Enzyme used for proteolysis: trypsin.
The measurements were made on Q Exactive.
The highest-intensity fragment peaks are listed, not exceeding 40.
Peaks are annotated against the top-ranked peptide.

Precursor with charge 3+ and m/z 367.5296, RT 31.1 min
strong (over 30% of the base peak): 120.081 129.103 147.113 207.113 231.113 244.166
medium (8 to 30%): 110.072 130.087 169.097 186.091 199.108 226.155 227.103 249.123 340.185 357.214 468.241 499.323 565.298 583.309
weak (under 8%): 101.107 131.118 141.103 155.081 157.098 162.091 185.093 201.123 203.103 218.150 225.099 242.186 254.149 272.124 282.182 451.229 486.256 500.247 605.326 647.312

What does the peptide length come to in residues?
The peptide has 10 residues.

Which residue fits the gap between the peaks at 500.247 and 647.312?
Delta = 147.065; match: phenylalanine (F) (residue mass 147.068).

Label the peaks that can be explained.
[(147.113, "y1"), (207.113, "y3^2"), (500.247, "y4"), (647.312, "y5"), (185.093, "b2"), (129.103, "y1-H2O"), (130.087, "y1-NH3"), (157.098, "a2"), (254.149, "int(PGV)"), (101.107, "K immonium"), (110.072, "H immonium"), (120.081, "F immonium")]

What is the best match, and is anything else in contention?
SPGVIFSHEK
Posterior probability: 95%

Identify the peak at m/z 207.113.
The m/z 207.113 peak is y3^2, meaning the last 3 residues (HEK), charge 2+.

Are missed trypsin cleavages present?
Zero missed sites.

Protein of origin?
DNA-directed RNA polymerase subunit beta (rpoB, S6A7Z5, Treponema pedis), residues 170 to 179.